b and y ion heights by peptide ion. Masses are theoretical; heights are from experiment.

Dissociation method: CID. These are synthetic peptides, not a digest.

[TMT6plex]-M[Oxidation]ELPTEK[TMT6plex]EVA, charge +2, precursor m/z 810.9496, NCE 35
377.206 8 b1
501.787 1 y7(2+)
506.248 26 b2
619.332 37 b3
622.850 12 y9(2+)
652.370 19 b7(2+)
675.424 33 y4
716.385 53 b4
766.426 96 b9(2+)
804.466 2 y5
817.433 1 b5
905.514 5 y6
946.475 14 b6
1002.567 100 y7
1115.651 39 y8
1244.694 17 y9

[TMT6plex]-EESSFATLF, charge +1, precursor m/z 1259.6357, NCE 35
359.213 2 b1
488.255 12 b2
575.287 12 b3
662.319 25 b4
809.388 52 b5
880.425 89 b6
981.473 100 b7
1094.557 89 b8

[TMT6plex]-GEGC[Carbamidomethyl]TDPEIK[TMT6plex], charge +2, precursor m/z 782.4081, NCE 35
376.276 7 y1
416.234 4 b2
489.360 10 y2
633.286 2 b4
715.455 97 y4
734.334 3 b5
830.482 1 y5
849.361 100 b6
931.530 1 y6
1075.456 7 b8
1148.582 3 y8
1188.540 4 b9

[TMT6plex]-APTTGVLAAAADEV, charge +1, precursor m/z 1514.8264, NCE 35
499.308 4 b3
600.355 8 b4
657.377 19 b5
756.445 46 b6
759.388 1 y8
869.529 62 b7
940.567 71 b8
1011.604 78 b9
1082.641 60 b10
1153.678 34 b11
1214.626 17 y13
1268.705 100 b12
1397.747 55 b13

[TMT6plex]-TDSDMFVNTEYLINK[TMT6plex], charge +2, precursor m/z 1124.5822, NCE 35
331.218 2 b1
376.276 17 y1
446.245 34 b2
490.319 37 y2
533.277 7 b3
603.403 28 y3
612.345 5 y8(2+)
648.304 100 b4
716.487 20 y4
735.414 1 y10(2+)
779.344 33 b5
879.550 40 y5
926.413 55 b6
1008.593 18 y6
1025.481 49 b7
1109.640 11 y7
1139.524 14 b8
1223.683 49 y8
1240.572 8 b9
1322.752 28 y9
1369.614 22 b10
1469.820 16 y10
1532.678 18 b11
1600.861 43 y11
1645.762 18 b12
1715.888 3 y12
1758.846 16 b13
1802.920 18 y13
1872.889 7 b14
1917.947 3 y14